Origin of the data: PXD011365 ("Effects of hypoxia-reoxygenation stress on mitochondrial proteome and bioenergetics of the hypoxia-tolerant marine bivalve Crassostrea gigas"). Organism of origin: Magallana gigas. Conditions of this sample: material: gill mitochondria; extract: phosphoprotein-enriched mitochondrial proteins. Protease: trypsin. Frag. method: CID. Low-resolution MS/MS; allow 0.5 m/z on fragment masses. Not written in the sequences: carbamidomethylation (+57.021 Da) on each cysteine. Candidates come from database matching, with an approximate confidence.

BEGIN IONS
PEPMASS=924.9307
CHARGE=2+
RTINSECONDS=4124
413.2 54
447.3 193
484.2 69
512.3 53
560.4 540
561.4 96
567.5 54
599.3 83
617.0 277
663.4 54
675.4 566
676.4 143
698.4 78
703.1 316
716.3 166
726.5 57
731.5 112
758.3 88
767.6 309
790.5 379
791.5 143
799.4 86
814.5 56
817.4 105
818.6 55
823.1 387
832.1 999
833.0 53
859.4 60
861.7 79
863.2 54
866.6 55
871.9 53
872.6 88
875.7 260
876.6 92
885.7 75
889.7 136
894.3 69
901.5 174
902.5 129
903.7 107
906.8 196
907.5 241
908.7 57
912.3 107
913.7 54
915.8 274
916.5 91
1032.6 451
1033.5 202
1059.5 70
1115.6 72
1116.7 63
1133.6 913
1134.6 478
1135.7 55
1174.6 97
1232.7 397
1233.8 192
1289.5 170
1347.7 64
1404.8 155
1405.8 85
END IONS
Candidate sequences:
1. ADEEGDVTLEDDIGKSR (99%)
Modified residues: none
Molecular formula: C74H121N21O34
Calculated mass: 1847.8385 Da
Precursor error: +4.5 ppm
Explained intensity: 79%
Backbone bonds with an ion: 12 of 16
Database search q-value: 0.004
Neutral mass: 1847.847 Da
Labelled peaks: 447.3 [y4] | 560.4 [y5] | 675.4 [y6] | 790.5 [y7] | 1032.6 [y9] | 1133.6 [y10] | 567.5 [y10++] | 1232.7 [y11] | 617.0 [y11++] | 1347.7 [y12] | 1404.8 [y13] | 703.1 [y13++] | 767.6 [y14++] | 832.1 [y15++] | 889.7 [y16++] | 716.3 [b7] | 817.4 [b8] | 1059.5 [b10] | 1174.6 [b11] | 1289.5 [b12] | 901.5 [y8-H2O] | 1115.6 [y10-H2O] | 823.1 [y15-H2O++] | 484.2 [b5-H2O] | 599.3 [b6-H2O] | 698.4 [b7-H2O] | 799.4 [b8-H2O] | 915.8 [parent-H2O++] | 561.4 [y5 13C] | 676.4 [y6 13C] | 791.5 [y7 13C] | 902.5 [y8-H2O 13C] | 1033.5 [y9 13C] | 1134.6 [y10 13C] | 1233.8 [y11 13C] | 1405.8 [y13 13C]